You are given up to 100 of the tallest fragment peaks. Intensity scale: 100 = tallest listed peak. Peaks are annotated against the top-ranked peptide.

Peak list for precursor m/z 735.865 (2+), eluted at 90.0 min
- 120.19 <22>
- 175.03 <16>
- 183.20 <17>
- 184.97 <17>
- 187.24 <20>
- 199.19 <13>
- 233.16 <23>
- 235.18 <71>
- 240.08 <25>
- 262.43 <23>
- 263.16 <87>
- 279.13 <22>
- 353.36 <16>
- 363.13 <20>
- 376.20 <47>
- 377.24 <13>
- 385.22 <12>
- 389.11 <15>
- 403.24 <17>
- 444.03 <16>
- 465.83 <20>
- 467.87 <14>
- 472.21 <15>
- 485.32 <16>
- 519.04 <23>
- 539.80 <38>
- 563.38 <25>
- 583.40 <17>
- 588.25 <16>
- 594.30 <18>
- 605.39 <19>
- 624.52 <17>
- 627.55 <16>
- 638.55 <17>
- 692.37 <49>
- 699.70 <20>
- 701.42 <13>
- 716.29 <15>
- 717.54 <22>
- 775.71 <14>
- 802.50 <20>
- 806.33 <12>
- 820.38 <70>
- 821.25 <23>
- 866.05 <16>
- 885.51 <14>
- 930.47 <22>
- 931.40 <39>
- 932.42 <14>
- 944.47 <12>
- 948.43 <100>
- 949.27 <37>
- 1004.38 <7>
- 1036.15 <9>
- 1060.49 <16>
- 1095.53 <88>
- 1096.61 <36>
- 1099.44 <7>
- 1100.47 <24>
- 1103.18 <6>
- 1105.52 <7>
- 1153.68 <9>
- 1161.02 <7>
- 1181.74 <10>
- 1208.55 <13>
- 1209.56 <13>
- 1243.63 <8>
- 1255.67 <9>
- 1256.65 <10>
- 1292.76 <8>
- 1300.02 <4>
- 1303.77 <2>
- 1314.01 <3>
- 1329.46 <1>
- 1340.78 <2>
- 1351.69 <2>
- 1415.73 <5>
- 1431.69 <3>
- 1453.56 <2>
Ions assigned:
* 175.03 = y1 +R
* 363.13 = y3 +TS
* 563.38 = y5 +SL
* 692.37 = y6 +E
* 820.38 = y7 +Q
* 948.43 = y8 +Q
* 1095.53 = y9 +F
* 1208.55 = y10 +L
* 263.16 = b2 +DF
* 376.20 = b3 +L
* 1209.56 = b10
* 930.47 = y8-H2O
* 235.18 = a2
* 120.19 = F immonium
* 377.24 = b3 M+1
* 821.25 = y7 M+1
* 949.27 = y8 M+1
* 1096.61 = y9 M+1
Candidate sequences:
1. DFLFQQESLTSR (confidence 0.99)
PTMs: none
Share of listed intensity explained: 47%
Bond coverage: 9 of 11
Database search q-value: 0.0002
Protein match: sphinganine-1-phosphate aldolase (sgpl1, A0A2R8Q3N8)
Observed mass: 1469.715 Da
Stretches of unproven order: D1-F2, S8-L9

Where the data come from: Species of origin: Danio rerio. Sample details: material: extracellular vesicles. Enzyme: trypsin. Fragmentation by HCD; spectra measured on LTQ Orbitrap. Expect fragment mass errors of up to 0.5 m/z.